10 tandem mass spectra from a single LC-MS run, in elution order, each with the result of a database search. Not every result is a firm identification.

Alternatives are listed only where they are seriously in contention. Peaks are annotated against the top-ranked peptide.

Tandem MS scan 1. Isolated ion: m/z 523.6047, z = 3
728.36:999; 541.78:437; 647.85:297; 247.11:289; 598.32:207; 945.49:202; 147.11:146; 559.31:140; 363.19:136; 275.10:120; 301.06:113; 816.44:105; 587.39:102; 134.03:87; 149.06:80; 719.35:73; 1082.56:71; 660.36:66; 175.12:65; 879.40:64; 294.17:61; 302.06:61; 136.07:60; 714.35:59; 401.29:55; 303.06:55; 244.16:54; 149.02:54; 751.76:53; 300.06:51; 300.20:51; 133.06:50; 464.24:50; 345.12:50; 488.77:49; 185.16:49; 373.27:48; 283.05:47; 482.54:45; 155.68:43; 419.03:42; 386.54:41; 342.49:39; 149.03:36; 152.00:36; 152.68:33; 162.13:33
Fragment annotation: 147.11 -> y1, 363.19 -> y3, 559.31 -> y5, 660.36 -> y6, 816.44 -> y7, 945.49 -> y8, 1082.56 -> y9, 541.78 -> y9^2, 598.32 -> y10^2, 647.85 -> y11^2, 728.36 -> y12^2, 275.10 -> b2, 464.24 -> y8-H2O^2, 719.35 -> y12-H2O^2, 247.11 -> a2
Best match: LC[+58.0055]VLHEK[+27.9949]TPVSEK
Reliability: 85%
Other contenders: LC[+58.0055]VLHEKT[+27.9949]PVSEK - 5%
Same sequence; the site is what is uncertain.
Mods: carboxymethylation on C2 and formylation on K7
Precursor mass error: +0.4 ppm
Backbone bonds with an ion: 10 of 12
Source protein: Albumin (ALB, P02769)
Protein positions: 483-495

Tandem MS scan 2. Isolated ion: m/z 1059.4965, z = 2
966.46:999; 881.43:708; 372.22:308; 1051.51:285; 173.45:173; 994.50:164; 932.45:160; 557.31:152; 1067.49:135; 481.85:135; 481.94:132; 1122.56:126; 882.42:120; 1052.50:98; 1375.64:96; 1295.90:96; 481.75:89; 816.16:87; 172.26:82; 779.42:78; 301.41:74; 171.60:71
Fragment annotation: 372.22 -> y4, 557.31 -> y6, 994.50 -> y11, 1051.51 -> y12, 1122.56 -> y13, 881.43 -> y20^2, 966.46 -> y22^2, 1067.49 -> b12, 1375.64 -> b16
Best match: GEP[+15.9949]GPP[+15.9949]GPAGFAGPPGADGQPGAK
Reliability: 35%

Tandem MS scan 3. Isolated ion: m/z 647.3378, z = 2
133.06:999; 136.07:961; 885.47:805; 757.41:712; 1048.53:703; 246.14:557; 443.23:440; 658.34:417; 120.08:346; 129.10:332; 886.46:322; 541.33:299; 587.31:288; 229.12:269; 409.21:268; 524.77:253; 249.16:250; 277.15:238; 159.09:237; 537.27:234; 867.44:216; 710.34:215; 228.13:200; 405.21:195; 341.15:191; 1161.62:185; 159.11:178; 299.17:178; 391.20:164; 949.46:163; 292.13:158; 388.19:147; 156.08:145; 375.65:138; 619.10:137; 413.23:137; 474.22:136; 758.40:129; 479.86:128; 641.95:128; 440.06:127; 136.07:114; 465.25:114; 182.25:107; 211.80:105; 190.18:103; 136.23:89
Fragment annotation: 133.06 -> y1, 246.14 -> y2, 409.21 -> y3, 537.27 -> y4, 474.22 -> b4, 587.31 -> b5, 658.34 -> b6, 757.41 -> b7, 885.47 -> b8, 443.23 -> b8^2, 1048.53 -> b9, 524.77 -> b9^2, 1161.62 -> b10, 228.13 -> y2-H2O, 229.12 -> y2-NH3, 391.20 -> y3-H2O, 867.44 -> b8-H2O, 249.16 -> internal YL-CO, 277.15 -> internal YL, 292.13 -> internal QY, 299.17 -> internal AVQ, 405.21 -> internal QYL, 136.07 -> imm(Y)
Best match: TDKELAVQYLN
Reliability: 99%
Mods: none
Precursor mass error: -0.1 ppm
Backbone bonds with an ion: 7 of 10
Source protein: 72 kDa type IV collagenase (MMP2, P08253)
Protein positions: 45-55

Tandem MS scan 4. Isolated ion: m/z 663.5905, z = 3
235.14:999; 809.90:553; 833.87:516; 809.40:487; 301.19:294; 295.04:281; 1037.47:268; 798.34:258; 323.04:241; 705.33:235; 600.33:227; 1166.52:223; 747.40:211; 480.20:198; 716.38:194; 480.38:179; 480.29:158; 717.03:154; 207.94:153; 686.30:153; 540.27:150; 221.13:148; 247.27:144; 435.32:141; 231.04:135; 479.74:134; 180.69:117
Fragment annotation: none made
Best match: not identified

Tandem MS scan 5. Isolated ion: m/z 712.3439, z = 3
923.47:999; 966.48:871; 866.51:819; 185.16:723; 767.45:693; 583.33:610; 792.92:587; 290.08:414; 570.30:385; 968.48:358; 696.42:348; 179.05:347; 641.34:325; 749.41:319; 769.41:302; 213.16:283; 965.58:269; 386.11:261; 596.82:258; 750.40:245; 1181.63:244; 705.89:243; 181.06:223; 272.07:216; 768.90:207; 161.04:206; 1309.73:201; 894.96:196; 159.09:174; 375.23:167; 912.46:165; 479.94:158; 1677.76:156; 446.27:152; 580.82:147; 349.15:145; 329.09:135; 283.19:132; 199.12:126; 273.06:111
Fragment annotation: 375.23 -> y3, 446.27 -> y4, 583.33 -> y5, 696.42 -> y6, 767.45 -> y7, 866.51 -> y8, 965.58 -> y9, 1309.73 -> y12, 705.89 -> y13^2, 749.41 -> y14^2, 792.92 -> y15^2, 894.96 -> y17^2, 923.47 -> y18^2, 290.08 -> b2, 272.07 -> b2-H2O, 273.06 -> b2-NH3, 329.09 -> b3-H2O, 386.11 -> b4-H2O, 349.15 -> internal GGFS
Best match: C[+58.0055]QGGFSSTQDTVVALHALSR
Reliability: 99%
Mods: carboxymethylation on C1
Precursor mass error: -0.7 ppm
Backbone bonds with an ion: 13 of 19
Source protein: Alpha-2-macroglobulin (A2M, Q7SIH1)
Protein positions: 1281-1300

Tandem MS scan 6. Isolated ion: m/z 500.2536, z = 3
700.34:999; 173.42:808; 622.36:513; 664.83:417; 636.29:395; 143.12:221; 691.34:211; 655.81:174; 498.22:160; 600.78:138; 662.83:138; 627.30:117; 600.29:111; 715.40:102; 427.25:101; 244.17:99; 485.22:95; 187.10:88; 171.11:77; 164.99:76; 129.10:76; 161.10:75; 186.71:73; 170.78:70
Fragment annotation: none made
Best match: not identified

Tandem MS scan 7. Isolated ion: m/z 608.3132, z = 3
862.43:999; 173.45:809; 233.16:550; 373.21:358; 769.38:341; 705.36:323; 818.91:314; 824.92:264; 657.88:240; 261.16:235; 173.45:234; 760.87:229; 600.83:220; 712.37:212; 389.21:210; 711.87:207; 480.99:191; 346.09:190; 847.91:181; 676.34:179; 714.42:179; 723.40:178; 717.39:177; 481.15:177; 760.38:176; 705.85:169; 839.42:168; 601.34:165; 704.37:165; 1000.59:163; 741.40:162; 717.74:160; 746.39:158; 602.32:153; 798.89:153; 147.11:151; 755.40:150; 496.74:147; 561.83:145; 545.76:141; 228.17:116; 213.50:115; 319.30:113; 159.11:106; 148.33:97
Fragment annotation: 147.11 -> y1, 373.21 -> y3, 705.36 -> y13^2, 769.38 -> y14^2, 818.91 -> y15^2, 862.43 -> y16^2, 760.38 -> y14-H2O^2, 760.87 -> y14-NH3^2, 159.11 -> a2, 602.32 -> parent-H2O^3
Best match: VSVQLEASPAFLAVPEK with a calcium ion in place of two protons (+37.947 Da) (unlocalised)
Reliability: 30%

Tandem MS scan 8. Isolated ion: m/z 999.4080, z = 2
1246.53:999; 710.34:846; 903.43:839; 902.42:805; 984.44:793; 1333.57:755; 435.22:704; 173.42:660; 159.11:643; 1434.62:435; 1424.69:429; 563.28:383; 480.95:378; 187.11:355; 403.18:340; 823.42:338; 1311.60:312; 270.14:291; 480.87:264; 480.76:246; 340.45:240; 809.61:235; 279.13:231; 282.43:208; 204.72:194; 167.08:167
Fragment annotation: 435.22 -> y4, 563.28 -> y5, 710.34 -> y6, 823.42 -> y7, 984.44 -> y8, 1246.53 -> y10, 1333.57 -> y11, 1434.62 -> y12, 187.11 -> b2, 403.18 -> b4, 270.14 -> b3-H2O, 159.11 -> a2
Best match: SVTDC[+58.0055]TSN[+0.9840]FC[+58.0055]LFQSNSK
Reliability: 95%
Mods: carboxymethylation on C5, deamidation on N8 and carboxymethylation on C10
Precursor mass error: -0.8 ppm
Backbone bonds with an ion: 10 of 16
Source protein: Serotransferrin (TF, Q29443)
Protein positions: 637-653

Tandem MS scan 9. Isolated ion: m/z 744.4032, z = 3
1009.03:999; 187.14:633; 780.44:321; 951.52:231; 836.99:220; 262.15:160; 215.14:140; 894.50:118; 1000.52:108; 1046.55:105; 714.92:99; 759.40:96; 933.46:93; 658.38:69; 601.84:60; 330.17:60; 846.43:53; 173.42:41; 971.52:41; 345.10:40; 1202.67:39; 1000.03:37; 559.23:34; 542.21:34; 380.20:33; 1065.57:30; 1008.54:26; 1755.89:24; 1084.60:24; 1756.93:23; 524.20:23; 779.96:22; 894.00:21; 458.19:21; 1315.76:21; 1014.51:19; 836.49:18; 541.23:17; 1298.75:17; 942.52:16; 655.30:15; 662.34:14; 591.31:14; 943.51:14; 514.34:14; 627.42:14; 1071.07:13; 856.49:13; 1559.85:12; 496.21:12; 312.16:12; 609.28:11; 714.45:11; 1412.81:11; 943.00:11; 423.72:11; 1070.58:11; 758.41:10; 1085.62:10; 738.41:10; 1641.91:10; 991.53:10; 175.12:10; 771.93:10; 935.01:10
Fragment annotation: none made
Best match: unassigned

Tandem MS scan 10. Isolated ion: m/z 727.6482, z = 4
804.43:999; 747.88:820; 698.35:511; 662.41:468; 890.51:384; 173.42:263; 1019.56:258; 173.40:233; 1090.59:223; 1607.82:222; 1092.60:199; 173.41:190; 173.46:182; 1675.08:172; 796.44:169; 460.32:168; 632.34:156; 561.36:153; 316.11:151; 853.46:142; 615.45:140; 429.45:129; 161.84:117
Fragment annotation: 460.32 -> y4, 561.36 -> y5, 662.41 -> y6, 890.51 -> y8, 1019.56 -> y9, 1090.59 -> y10, 632.34 -> b5, 698.35 -> b12^2, 747.88 -> b13^2, 1607.82 -> b14, 804.43 -> b14^2, 316.11 -> internal AED
Best match: FAQK[+58.0055]VPTAHLEDVLPLAEDITTILSK
Reliability: 35%

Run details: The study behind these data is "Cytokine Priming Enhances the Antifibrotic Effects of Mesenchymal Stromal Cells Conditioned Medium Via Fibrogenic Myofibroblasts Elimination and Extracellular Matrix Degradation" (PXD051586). Sample organism: Homo sapiens. The proteins were cleaved with trypsin. Acquisition instrument: Orbitrap Fusion.